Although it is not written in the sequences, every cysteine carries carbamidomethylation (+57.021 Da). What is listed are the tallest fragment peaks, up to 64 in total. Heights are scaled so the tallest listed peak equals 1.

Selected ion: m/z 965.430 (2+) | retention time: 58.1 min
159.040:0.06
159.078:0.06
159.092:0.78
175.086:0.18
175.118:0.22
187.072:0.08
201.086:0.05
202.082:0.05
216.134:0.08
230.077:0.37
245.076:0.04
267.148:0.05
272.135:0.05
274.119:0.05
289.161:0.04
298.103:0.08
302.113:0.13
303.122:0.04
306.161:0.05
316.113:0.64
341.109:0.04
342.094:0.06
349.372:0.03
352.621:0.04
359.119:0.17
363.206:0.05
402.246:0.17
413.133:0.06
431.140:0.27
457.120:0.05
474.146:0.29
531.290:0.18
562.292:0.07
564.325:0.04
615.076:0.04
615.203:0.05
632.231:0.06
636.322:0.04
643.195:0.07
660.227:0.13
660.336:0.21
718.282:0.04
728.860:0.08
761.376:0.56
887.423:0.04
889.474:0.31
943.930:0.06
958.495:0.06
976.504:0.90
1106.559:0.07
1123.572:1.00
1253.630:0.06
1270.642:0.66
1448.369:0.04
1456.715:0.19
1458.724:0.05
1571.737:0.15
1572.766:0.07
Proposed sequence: [Carbamyl]-DAEDWFFSKTEELNR
ID confidence: 0.99
Modifications: carbamylation on the N-terminus; Formula: C85H120N22O30; Monoisotopic mass: 1928.8541 Da; Explained intensity: 82%; Protein's organism: Homo sapiens
Ion assignments:
m/z 159.04: b(1)
m/z 159.09: Imm-W
m/z 175.12: y(1)
m/z 201.09: int(AE)
m/z 202.08: a(2)
m/z 216.13: int(SK)
m/z 230.08: b(2)
m/z 245.08: int(ED)
m/z 272.14: y(2)-NH3
m/z 274.12: int(DW-CO)
m/z 289.16: y(2)
m/z 298.10: int(AED-H2O)
m/z 302.11: int(DW)
m/z 316.11: int(AED)
m/z 341.11: b(3)-H2O
m/z 359.12: b(3)
m/z 402.25: y(3)
m/z 474.15: b(4)
m/z 531.29: y(4)
m/z 562.29: y(9)^2
m/z 632.23: a(5)
m/z 660.23: b(5)
m/z 660.34: y(5)
m/z 728.86: y(11)^2
m/z 761.38: y(6)
m/z 889.47: y(7)
m/z 958.50: y(8)-H2O
m/z 976.50: y(8)
m/z 1123.57: y(9)
m/z 1270.64: y(10)
m/z 1456.72: y(11)
m/z 1571.74: y(12)

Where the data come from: The origin of the sample is Homo sapiens. Proteolytic enzyme: trypsin. Method used for fragmentation: HCD.